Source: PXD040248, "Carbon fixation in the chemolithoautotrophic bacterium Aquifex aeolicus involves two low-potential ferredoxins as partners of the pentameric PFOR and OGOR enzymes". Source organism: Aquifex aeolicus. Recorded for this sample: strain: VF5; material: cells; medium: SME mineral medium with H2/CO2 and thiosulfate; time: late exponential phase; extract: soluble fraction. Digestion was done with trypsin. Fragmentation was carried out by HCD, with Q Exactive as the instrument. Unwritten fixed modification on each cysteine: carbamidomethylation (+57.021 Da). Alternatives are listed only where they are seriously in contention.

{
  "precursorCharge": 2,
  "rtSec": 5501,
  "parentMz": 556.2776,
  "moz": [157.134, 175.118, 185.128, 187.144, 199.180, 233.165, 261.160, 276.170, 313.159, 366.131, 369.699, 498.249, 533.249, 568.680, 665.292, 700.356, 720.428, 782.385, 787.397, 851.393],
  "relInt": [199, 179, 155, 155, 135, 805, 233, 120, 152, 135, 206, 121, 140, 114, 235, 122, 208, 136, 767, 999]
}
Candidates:
- FLSVDM(+15.99)VER 0.90
PTMs: oxidation on M6
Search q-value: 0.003
Protein match: Transketolase (tkt, O67642)
Species: Aquifex aeolicus
Precursor neutral mass: 1110.541 Da
Marked peaks:
m/z 175.118: y1
m/z 233.165: a2
m/z 261.160: b2
m/z 533.249: y4-NH3
m/z 665.292: y5
m/z 787.397: y7-CH4SO
m/z 851.393: y7